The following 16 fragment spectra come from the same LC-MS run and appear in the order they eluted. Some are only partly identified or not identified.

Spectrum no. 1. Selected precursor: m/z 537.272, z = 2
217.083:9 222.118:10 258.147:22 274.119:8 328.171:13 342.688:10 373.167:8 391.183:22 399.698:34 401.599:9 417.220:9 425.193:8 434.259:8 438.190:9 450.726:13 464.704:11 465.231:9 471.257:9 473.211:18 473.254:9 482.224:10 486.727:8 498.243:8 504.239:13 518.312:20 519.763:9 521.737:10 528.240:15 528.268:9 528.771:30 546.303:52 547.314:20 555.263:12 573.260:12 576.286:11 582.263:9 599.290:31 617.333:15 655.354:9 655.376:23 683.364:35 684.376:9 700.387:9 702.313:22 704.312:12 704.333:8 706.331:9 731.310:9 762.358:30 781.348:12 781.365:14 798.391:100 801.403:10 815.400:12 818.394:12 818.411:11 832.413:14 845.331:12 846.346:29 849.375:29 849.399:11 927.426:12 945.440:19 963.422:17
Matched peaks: 391.183 y3, 528.240 y4, 546.303 b4, 683.364 b5, 798.391 b6, 399.698 b6++, 927.426 b7, 258.147 y2-H2O, 373.167 y3-H2O, 781.365 b6-NH3, 518.312 a4, 528.268 prec-H2O++
Possible peptides:
  FRIEHDEK (prob. 35%)

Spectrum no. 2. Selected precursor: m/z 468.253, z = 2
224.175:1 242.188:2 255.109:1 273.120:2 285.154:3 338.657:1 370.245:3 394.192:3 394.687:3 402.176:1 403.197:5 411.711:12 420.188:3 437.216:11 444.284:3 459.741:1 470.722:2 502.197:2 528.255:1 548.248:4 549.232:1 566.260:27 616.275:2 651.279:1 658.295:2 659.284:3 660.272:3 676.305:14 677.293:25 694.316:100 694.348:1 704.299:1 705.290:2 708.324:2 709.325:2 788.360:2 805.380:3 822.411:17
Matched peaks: 437.216 y3, 566.260 y4, 694.316 y5, 822.411 y6, 411.711 y6++, 242.188 b2, 370.245 b3, 273.120 y2-NH3, 420.188 y3-NH3, 548.248 y4-H2O, 549.232 y4-NH3, 676.305 y5-H2O, 677.293 y5-NH3, 338.657 y5-H2O++, 805.380 y6-NH3, 403.197 y6-NH3++, 224.175 b2-H2O, 459.741 prec-NH3++
Possible peptides:
  LKQEFDR (prob. 90%)
Molecular formula: C41H66N12O13
Calculated mass: 934.4872 Da
Bonds covered: 4 of 6
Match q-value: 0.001

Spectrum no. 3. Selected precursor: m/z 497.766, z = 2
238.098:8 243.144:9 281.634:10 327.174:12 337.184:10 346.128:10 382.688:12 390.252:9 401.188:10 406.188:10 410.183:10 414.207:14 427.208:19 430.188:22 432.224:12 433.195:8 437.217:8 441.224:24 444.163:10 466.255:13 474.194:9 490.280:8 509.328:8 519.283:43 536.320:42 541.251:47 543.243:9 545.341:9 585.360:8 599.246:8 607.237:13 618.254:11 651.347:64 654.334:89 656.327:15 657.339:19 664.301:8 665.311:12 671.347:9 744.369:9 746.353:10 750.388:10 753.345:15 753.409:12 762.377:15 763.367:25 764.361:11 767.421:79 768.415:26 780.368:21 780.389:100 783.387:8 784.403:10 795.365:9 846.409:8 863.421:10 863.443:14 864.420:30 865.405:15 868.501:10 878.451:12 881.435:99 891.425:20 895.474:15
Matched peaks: 536.320 y4, 651.347 y5, 780.389 y6, 881.435 y7, 441.224 y7++, 762.377 y6-H2O, 763.367 y6-NH3, 863.421 y7-H2O, 346.128 internal TED
Possible peptides:
  LTEDFNKK (prob. 85%)
Molecular formula: C44H71N11O15
Calculated mass: 993.5131 Da
Bonds covered: 4 of 7
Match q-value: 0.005

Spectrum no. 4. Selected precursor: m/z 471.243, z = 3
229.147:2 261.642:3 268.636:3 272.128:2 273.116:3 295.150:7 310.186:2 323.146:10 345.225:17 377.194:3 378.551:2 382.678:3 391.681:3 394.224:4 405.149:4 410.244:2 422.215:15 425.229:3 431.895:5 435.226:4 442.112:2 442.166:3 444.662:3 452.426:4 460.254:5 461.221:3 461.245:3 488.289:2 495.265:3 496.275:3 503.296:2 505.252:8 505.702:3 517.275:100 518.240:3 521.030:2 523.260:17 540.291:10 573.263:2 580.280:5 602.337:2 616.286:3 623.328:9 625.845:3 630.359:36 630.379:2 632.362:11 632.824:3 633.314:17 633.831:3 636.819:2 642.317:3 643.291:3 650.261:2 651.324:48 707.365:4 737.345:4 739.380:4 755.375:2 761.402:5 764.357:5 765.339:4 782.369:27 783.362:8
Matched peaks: 517.275 y5, 630.359 y6, 761.402 y7, 632.824 y11++, 523.260 b4, 651.324 b5, 782.369 b6, 505.252 b4-H2O, 633.314 b5-H2O, 764.357 b6-H2O, 765.339 b6-NH3, 495.265 a4
Possible peptides:
  FLDFQMIPSTGR (prob. 75%)

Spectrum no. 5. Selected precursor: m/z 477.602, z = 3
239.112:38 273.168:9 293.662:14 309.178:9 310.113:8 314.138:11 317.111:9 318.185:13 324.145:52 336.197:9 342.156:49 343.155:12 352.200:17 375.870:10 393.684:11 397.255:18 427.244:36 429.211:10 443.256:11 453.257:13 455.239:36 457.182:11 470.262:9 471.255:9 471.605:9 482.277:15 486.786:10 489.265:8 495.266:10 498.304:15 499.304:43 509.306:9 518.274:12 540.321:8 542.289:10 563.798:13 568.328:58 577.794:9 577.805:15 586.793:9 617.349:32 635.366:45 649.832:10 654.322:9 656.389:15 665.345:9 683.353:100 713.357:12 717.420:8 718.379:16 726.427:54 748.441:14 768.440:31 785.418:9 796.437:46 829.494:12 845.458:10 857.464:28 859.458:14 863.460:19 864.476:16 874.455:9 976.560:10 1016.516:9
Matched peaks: 397.255 y3, 498.304 y4, 635.366 y5, 318.185 y5++, 748.441 y6, 342.156 b3, 683.353 b6, 796.437 b7, 617.349 y5-H2O, 309.178 y5-H2O++, 486.786 y8-H2O++, 324.145 b3-H2O, 665.345 b6-H2O, 768.440 a7, 352.200 internal LHT
Possible peptides:
  HGFVLELHTHLK (prob. 70%)
  HGFLVELHTHLK (prob. 15%)

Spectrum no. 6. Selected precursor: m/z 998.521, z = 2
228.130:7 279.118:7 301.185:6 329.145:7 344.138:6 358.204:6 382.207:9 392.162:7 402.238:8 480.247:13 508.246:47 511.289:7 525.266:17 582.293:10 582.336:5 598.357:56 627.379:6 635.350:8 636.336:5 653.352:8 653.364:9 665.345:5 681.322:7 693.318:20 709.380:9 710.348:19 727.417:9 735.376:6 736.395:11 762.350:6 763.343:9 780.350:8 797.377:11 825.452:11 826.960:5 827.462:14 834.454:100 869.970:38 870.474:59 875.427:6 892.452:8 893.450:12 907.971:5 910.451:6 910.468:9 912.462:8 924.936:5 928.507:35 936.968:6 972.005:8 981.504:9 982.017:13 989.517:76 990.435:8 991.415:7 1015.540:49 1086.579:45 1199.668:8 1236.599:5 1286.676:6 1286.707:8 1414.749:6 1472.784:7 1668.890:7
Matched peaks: -
Possible peptides: none found

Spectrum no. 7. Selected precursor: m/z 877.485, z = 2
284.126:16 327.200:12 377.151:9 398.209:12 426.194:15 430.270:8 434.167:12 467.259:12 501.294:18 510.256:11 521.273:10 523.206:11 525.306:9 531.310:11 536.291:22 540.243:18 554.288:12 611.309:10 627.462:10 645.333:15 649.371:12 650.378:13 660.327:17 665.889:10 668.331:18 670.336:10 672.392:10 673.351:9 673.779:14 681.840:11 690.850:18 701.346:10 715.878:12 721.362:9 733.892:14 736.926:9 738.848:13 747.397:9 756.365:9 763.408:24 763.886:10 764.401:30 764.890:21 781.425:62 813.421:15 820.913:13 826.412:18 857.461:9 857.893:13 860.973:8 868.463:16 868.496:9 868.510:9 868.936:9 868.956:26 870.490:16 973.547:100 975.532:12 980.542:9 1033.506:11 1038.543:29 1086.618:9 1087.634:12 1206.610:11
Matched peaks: 536.291 y4, 649.371 y5, 973.547 y8, 1086.618 y9, 284.126 b3, 426.194 b5, 540.243 b6, 668.331 b7, 781.425 b8, 523.206 b6-NH3, 763.408 b8-H2O, 764.401 b8-NH3, 868.463 prec-H2O++, 868.956 prec-NH3++
Possible peptides:
  GPEAANKLPQVLPYTR (prob. 90%)
Molecular formula: C79H128N22O23
Calculated mass: 1752.9523 Da
Bonds covered: 7 of 15
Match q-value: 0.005

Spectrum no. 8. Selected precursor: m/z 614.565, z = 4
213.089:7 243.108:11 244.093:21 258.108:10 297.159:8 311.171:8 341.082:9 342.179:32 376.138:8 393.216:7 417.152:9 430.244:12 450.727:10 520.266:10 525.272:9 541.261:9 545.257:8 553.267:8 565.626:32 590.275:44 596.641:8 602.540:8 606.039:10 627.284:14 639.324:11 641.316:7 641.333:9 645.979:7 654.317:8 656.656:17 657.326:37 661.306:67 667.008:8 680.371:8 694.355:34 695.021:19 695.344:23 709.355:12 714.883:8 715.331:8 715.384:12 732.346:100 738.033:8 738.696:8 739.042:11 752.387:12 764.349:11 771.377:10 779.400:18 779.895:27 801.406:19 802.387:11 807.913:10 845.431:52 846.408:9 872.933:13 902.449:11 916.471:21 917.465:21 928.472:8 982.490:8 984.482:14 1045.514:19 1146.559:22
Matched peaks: -
Possible peptides: not identified

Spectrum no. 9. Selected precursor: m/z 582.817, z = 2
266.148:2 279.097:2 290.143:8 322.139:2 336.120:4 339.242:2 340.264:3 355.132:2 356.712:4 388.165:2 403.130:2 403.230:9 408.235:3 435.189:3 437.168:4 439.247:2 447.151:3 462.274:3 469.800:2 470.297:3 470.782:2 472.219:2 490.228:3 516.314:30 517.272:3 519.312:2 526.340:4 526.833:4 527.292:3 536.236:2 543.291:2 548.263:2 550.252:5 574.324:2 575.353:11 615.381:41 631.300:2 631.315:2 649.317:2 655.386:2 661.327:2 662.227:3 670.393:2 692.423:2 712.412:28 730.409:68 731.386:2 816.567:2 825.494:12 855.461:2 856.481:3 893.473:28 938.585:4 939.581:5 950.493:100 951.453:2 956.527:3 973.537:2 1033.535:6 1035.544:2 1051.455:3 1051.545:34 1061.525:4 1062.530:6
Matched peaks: -
Possible peptides: unknown

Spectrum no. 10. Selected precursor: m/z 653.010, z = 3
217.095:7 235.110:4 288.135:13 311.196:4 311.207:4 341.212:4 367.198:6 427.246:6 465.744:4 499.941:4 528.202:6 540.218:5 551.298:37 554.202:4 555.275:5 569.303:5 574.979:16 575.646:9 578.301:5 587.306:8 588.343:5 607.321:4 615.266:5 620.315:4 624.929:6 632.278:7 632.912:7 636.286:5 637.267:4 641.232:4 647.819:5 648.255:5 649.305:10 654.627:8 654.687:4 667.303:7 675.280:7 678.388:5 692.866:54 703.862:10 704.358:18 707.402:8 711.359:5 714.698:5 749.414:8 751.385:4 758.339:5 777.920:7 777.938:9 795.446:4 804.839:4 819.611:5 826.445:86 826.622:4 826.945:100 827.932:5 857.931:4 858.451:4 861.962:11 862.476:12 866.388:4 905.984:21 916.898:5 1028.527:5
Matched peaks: 707.402 y6, 692.866 y12++, 749.414 y13++, 777.920 y14++, 826.445 y15++, 551.298 y15+++, 861.962 y16++, 574.979 y16+++, 235.110 b2, 1028.527 y9-NH3, 217.095 b2-H2O, 288.135 b3-H2O, 826.945 y15++ isotope
Possible peptides:
  FSAPGLPELNHSQVYAVK (prob. 90%)
Molecular formula: C90H137N23O26
Calculated mass: 1956.0105 Da
Bonds covered: 6 of 17
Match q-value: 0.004

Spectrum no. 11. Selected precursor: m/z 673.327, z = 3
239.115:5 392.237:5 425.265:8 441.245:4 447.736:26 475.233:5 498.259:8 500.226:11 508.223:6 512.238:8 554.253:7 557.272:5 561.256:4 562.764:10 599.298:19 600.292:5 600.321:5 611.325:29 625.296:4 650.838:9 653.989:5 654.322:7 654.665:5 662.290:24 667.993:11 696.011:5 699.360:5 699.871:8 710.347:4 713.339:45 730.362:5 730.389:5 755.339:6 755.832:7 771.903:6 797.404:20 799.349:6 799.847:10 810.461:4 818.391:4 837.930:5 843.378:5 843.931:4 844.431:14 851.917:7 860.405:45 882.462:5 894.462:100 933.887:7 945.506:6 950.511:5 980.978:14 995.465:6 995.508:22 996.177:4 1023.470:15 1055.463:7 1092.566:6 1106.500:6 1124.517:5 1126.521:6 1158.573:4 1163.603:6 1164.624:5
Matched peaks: 425.265 y3, 611.325 y5, 797.404 y6, 894.462 y7, 447.736 y7++, 239.115 b2, 500.226 b4, 1124.517 b9, 562.764 b9++, 1106.500 b9-H2O, 554.253 b9-NH3++
Possible peptides:
  THNFINFYSPWGEHLR (prob. 85%)
Molecular formula: C95H128N26O24
Calculated mass: 2016.9595 Da
Bonds covered: 6 of 15
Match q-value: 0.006

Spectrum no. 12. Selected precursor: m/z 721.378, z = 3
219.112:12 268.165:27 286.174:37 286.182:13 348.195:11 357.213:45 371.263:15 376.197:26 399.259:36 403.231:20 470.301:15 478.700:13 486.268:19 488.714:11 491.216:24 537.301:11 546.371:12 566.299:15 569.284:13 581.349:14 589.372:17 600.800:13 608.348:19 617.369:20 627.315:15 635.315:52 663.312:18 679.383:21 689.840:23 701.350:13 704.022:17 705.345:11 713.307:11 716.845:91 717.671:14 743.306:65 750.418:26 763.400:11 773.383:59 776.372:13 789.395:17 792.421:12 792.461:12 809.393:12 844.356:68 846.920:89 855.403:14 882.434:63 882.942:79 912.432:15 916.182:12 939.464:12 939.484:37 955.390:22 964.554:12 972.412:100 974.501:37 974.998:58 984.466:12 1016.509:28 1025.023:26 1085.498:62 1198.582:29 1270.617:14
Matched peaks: 773.383 y13++, 846.920 y14++, 882.434 y15++, 974.501 y17++, 1025.023 y18++, 286.174 b3, 399.259 b4, 470.301 b5, 617.369 b6, 1016.509 y18-NH3++, 268.165 b3-H2O, 371.263 a4, 357.213 internal TALA, 403.231 internal ALAF, 882.942 y15++ isotope, 974.998 y17++ isotope
Possible peptides:
  LTALAFAFFDGYRSKQQAK (prob. 75%)

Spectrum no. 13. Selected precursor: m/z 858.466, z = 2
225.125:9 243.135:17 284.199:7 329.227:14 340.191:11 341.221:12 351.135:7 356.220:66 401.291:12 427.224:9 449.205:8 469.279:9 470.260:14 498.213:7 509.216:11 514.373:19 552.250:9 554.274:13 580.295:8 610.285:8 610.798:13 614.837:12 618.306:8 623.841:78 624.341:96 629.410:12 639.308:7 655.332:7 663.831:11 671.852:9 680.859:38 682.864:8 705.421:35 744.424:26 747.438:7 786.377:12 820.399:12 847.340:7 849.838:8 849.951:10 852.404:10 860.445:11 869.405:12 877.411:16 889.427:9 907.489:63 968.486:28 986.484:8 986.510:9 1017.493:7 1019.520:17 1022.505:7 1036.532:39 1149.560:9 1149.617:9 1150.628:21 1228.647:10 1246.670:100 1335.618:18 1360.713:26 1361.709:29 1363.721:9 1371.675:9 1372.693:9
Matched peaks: -
Possible peptides: no confident match

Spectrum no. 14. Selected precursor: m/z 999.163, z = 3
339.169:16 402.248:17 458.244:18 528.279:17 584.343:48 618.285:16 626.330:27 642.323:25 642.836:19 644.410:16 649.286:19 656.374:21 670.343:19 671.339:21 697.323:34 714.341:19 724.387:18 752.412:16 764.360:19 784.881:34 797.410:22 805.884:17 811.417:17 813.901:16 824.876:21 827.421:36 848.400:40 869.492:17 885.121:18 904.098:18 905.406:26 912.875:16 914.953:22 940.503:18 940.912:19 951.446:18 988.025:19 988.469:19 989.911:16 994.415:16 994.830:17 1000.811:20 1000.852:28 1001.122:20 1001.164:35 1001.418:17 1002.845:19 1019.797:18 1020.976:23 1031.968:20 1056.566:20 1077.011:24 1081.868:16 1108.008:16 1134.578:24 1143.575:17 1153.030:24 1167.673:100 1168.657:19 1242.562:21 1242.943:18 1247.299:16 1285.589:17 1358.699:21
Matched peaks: -
Possible peptides: not identified

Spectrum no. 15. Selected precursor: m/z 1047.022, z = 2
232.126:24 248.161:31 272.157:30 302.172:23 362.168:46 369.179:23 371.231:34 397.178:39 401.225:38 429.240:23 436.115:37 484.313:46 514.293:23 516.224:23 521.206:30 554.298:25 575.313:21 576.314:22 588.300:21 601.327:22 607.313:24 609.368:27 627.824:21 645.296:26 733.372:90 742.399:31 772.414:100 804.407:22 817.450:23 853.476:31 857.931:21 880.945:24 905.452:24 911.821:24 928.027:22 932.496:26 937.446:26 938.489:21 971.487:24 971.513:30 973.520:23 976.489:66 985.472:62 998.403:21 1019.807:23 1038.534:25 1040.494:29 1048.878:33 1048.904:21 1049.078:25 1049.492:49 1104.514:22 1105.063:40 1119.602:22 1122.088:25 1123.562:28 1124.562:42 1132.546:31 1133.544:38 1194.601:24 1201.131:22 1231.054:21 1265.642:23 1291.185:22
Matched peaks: -
Possible peptides: no confident match

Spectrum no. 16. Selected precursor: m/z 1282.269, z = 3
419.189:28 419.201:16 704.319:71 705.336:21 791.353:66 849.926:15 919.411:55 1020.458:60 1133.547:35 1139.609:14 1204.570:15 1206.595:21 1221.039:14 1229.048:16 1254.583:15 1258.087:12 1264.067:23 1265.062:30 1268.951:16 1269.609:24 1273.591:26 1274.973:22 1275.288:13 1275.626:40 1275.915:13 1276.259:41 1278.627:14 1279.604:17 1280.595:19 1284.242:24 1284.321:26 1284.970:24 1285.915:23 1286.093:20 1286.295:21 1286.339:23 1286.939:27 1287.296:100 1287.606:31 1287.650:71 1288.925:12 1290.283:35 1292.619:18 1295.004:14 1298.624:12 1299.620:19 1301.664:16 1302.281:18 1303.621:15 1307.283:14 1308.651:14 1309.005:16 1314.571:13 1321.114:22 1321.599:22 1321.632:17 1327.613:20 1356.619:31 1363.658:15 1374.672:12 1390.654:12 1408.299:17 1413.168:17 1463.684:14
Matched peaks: -
Possible peptides: unknown

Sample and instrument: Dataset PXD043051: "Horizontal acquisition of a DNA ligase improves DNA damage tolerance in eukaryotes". Taxonomy: Adineta vaga. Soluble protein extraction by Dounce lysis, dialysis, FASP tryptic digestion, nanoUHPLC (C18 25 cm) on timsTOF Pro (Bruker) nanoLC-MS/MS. Sample conditions: material: whole animal soluble protein extract. The proteins were cleaved with trypsin. Tandem mass spectra were obtained on timsTOF Pro.